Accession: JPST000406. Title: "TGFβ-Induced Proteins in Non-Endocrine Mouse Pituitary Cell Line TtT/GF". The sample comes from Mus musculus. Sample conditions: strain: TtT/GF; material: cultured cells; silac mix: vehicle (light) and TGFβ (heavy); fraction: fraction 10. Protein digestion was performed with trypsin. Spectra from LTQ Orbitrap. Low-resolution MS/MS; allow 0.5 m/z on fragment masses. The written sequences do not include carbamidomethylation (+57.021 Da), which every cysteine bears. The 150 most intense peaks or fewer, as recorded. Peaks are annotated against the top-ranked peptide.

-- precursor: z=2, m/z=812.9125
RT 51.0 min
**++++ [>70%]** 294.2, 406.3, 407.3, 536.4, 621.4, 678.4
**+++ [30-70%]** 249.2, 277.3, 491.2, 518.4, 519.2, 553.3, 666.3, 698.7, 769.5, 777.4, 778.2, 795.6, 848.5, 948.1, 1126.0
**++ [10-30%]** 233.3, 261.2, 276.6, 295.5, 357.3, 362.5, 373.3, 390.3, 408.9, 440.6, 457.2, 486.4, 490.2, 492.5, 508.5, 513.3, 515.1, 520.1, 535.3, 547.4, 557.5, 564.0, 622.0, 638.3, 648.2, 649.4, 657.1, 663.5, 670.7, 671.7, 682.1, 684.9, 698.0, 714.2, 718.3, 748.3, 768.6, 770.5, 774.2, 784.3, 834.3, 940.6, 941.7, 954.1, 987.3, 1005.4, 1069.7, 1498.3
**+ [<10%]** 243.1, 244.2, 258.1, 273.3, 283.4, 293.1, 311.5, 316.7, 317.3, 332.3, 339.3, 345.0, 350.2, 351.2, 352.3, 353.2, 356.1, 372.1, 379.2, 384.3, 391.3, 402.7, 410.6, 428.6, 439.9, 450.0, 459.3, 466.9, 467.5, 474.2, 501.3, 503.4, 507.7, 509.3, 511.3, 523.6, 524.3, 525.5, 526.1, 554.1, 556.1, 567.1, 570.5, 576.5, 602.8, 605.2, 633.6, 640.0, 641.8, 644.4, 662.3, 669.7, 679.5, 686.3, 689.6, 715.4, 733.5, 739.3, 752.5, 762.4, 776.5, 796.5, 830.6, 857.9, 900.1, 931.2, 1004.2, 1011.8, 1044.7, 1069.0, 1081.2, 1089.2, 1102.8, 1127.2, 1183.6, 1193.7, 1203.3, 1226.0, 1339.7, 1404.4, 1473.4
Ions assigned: y6+ 678.4, y5+ 621.4, y7+ 777.4, y2-H2O+ 277.3, b8+ 848.5, y7+ M+1 778.2, y8+ 940.6, a3+ 373.3, b5+ 557.5, y9+ 1011.8, y6+ M+1 679.5, y13+ 1339.7, y4+ 524.3, a2+ 258.1
ID: WVDVGGAYVGPTQNR[Label:13C(6)] - 0.99
Modifications: a heavy SILAC label on R15
Chemical formula: C66[13C]6H107N21O22
Theoretical neutral mass: 1623.8101 Da
Species: Mus musculus
Neutral mass: 1623.810 Da